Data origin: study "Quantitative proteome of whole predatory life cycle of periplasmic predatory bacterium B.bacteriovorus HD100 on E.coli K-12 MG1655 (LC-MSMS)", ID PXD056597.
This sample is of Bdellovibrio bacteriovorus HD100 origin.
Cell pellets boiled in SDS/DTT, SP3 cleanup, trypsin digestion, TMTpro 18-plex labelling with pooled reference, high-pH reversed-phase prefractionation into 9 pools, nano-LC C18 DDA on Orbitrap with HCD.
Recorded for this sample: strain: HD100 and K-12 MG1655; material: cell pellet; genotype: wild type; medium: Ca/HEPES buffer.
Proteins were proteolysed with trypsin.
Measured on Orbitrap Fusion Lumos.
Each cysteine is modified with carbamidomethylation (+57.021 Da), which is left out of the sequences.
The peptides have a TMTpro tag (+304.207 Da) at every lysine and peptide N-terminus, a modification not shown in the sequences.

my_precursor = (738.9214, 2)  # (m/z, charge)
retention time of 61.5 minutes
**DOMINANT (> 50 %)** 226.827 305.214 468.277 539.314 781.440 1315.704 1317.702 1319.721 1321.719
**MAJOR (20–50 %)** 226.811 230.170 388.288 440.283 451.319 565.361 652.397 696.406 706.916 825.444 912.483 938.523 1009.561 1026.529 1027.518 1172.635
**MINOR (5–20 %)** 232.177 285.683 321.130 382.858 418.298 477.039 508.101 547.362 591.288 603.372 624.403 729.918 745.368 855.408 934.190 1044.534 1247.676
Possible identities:
1. YALEMNK 99%
Monoisotopic mass: 1475.8303 Da
Precursor error: -1.4 ppm
Share of listed intensity explained: 47%
Cleavages seen: 6 of 6
Protein match: DUF192 domain-containing protein (Bd0062, Q6MRL5)
Position in protein: 118-124
Measured neutral mass: 1475.828 Da
Residues whose order the peaks leave open: none
Fragment ions: 451.319 -> y1, 565.361 -> y2, 696.406 -> y3, 825.444 -> y4, 938.523 -> y5, 1009.561 -> y6, 468.277 -> b1, 539.314 -> b2, 652.397 -> b3, 781.440 -> b4, 912.483 -> b5, 1026.529 -> b6, 440.283 -> a1, 624.403 -> a3, 729.918 -> precursor-H2O++, 305.214 -> tag ion